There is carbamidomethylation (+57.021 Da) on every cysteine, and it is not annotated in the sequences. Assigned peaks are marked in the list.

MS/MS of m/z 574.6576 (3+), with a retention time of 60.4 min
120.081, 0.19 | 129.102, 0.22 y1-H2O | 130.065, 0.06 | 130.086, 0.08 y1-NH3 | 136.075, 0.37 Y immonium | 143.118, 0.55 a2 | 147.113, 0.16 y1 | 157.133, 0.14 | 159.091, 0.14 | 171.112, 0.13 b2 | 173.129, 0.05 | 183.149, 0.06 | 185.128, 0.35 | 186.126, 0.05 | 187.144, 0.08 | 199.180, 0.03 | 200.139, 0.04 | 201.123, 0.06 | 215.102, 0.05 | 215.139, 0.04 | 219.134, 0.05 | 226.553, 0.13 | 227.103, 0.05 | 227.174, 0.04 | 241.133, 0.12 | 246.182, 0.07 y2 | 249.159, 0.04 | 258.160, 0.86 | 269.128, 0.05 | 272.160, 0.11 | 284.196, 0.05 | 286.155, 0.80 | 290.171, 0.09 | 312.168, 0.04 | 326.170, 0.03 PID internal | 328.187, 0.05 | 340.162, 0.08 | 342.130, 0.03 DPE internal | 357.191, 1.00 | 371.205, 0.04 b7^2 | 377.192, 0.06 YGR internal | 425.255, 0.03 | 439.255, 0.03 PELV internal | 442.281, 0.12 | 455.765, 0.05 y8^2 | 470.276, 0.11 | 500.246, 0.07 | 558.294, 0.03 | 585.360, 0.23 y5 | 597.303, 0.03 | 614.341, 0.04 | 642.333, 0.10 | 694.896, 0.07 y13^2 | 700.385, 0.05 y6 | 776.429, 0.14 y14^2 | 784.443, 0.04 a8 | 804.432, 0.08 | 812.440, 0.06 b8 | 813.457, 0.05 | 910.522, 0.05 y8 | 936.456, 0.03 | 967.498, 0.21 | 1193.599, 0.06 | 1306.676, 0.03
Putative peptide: GLYGRPPAPIDPELVK
Conf.: 99%
Modifications: none; Precursor error: -0.1 ppm; Share of listed intensity explained: 29%; Bonds covered: 8 of 15; Neutral mass: 1720.951 Da

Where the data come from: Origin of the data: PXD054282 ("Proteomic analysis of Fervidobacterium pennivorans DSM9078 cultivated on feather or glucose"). This one is from Fervidobacterium pennivorans DSM 9078. Conditions of this sample: strain: DSM 9078; genome: CP003260. Cleavage enzyme: trypsin. Acquisition was done on Orbitrap Exploris 480.